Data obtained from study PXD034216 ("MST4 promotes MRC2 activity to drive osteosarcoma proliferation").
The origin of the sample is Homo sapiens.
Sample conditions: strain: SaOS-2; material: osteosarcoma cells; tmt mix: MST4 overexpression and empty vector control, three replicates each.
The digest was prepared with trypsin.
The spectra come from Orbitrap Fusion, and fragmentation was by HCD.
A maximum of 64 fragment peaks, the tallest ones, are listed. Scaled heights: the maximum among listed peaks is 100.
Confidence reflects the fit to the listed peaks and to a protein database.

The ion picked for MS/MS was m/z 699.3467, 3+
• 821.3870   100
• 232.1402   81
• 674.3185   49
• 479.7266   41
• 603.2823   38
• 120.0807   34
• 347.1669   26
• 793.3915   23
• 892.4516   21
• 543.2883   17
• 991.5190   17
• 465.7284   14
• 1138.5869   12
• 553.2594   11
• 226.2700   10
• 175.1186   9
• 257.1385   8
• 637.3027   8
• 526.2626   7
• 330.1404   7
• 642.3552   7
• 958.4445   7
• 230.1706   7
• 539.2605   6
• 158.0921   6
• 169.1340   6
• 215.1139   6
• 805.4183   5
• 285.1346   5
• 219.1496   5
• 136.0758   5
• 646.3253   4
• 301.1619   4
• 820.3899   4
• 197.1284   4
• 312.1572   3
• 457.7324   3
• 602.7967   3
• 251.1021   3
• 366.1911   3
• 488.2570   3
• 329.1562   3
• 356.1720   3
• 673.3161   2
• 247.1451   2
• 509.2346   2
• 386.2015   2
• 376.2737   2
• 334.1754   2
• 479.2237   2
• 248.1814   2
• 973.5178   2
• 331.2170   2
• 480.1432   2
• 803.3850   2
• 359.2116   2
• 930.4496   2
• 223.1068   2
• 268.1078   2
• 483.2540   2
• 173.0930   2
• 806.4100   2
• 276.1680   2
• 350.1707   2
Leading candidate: (tmt)-EEDAFHFVSYVPVN(deam)GR (near certain, 99%)
Precursor mass error: -1.5 ppm
Matched intensity: 90%
Bond coverage: 14 of 15
Observed mass: 2095.018 Da
Order taken from the database: P12-V13
Identified fragments:
• 821.3870   100 [b5]
• 232.1402   81 [y2]
• 674.3185   49 [b4]
• 479.7266   41 [b6^2]
• 603.2823   38 [b3]
• 120.0807   34 [imm F]
• 347.1669   26 [y3]
• 793.3915   23 [a5]
• 892.4516   21 [y8]
• 543.2883   17 [y5]
• 991.5190   17 [y9]
• 465.7284   14 [?]
• 1138.5869   12 [y10]
• 553.2594   11 [b7^2]
• 226.2700   10 [?]
• 175.1186   9 [y1]
• 257.1385   8 [int(FH-CO)]
• 637.3027   8 [b9-H2O^2]
• 526.2626   7 [y5-NH3]
• 330.1404   7 [y3-NH3]
• 642.3552   7 [y6]
• 958.4445   7 [b6]
• 230.1706   7 [tag ion]
• 539.2605   6 [?]
• 158.0921   6 [y1-NH3]
• 169.1340   6 [int(VP-CO)]
• 215.1139   6 [y2-NH3]
• 805.4183   5 [y7]
• 285.1346   5 [int(FH)]
• 219.1496   5 [int(FV-CO)]
• 136.0758   5 [imm Y]
• 646.3253   4 [a4]
• 301.1619   4 [?]
• 820.3899   4 [?]
• 197.1284   4 [int(VP)]
• 312.1572   3 [int(PVN(deam))]
• 457.7324   3 [?]
• 602.7967   3 [b8^2]
• 251.1021   3 [int(SY)]
• 366.1911   3 [?]
• 488.2570   3 [b2]
• 329.1562   3 [y3-H2O]
• 356.1720   3 [int(AFH)]
• 673.3161   2 [?]
• 247.1451   2 [int(FV)]
• 509.2346   2 [?]
• 386.2015   2 [?]
• 376.2737   2 [?]
• 334.1754   2 [int(FVS)]
• 479.2237   2 [?]
• 248.1814   2 [?]
• 973.5178   2 [y9-H2O]
• 331.2170   2 [a1]
• 480.1432   2 [?]
• 803.3850   2 [?]
• 359.2116   2 [b1]
• 930.4496   2 [a6]
• 223.1068   2 [int(SY-CO)]
• 268.1078   2 [?]
• 483.2540   2 [?]
• 173.0930   2 [?]
• 806.4100   2 [?]
• 276.1680   2 [?]
• 350.1707   2 [int(VSY)]